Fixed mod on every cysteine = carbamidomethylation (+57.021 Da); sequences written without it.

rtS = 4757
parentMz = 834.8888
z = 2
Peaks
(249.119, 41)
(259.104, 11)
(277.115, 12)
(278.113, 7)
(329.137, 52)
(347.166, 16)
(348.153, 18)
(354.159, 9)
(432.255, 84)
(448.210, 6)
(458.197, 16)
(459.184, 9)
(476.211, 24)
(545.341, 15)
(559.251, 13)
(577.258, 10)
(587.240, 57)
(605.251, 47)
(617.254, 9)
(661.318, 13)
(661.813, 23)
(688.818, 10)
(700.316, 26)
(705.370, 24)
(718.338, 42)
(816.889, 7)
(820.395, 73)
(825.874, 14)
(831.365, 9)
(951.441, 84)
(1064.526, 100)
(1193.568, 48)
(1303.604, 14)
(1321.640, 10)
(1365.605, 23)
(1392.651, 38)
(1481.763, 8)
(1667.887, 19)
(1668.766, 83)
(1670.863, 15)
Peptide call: EFAQELMDCIWVK, probability 99%
Modifications: only the fixed ones; Molecular formula: C75H113N17O22S2; Theoretical neutral mass: 1667.7688 Da; Bonds covered: 9 of 12; Precursor neutral mass: 1667.763 Da
Ion assignments:
m/z 1064.526: y8
m/z 432.255: y3
m/z 951.441: y7
m/z 1668.766: p
m/z 820.395: y6
m/z 587.240: b5-H2O
m/z 1193.568: y9
m/z 605.251: b5
m/z 718.338: b6
m/z 249.119: a2
m/z 1392.651: y11
m/z 700.316: b6-H2O
m/z 705.370: y5
m/z 476.211: b4
m/z 348.153: b3
m/z 458.197: b4-H2O
m/z 545.341: y4
m/z 825.874: p-H2O^2+
m/z 1303.604: y10-H2O
m/z 661.318: y10^2+
m/z 277.115: b2
m/z 259.104: b2-H2O
m/z 577.258: a5
m/z 1321.640: y10
m/z 459.184: b4-NH3
m/z 831.365: b7-H2O

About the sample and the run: Digestion enzyme: trypsin.